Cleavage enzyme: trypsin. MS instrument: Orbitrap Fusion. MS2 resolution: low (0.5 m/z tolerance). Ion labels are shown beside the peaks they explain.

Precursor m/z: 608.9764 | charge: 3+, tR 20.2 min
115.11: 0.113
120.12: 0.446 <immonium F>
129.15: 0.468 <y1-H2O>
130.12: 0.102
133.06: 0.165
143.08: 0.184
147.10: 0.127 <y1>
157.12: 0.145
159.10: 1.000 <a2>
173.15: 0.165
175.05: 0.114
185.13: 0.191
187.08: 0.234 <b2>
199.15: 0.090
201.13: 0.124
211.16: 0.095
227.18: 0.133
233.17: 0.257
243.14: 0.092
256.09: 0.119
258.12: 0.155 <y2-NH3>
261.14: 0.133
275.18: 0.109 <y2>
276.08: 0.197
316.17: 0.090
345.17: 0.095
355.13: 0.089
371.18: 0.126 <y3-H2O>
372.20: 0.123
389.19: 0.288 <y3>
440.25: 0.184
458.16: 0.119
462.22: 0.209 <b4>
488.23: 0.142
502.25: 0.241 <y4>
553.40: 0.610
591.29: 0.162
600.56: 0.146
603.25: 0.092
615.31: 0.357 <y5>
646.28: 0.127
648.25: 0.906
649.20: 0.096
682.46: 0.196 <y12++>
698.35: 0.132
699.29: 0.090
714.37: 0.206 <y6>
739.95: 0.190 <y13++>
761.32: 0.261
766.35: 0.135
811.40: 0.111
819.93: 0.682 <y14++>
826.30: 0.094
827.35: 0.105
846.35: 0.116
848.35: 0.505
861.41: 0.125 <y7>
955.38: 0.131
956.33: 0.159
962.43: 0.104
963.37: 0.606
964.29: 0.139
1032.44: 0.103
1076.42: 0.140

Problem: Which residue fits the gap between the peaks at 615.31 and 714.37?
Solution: The gap comes to 99.06. The residue that fits is valine (V), residue mass 99.07.

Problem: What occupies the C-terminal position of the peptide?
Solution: K, that is, lysine.

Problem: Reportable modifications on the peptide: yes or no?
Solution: Yes, as follows: carbamidomethylation on C3.

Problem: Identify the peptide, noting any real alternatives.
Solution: SVC(+57.02)DGTDKTFVLINQK (confidence 0.99)

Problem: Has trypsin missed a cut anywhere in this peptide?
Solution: Cleavage did not occur after K8; the total is 1.

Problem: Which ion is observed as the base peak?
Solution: The peak at m/z 159.10 comes from a2, that is, the first 2 residues (SV), charge 1+, minus CO.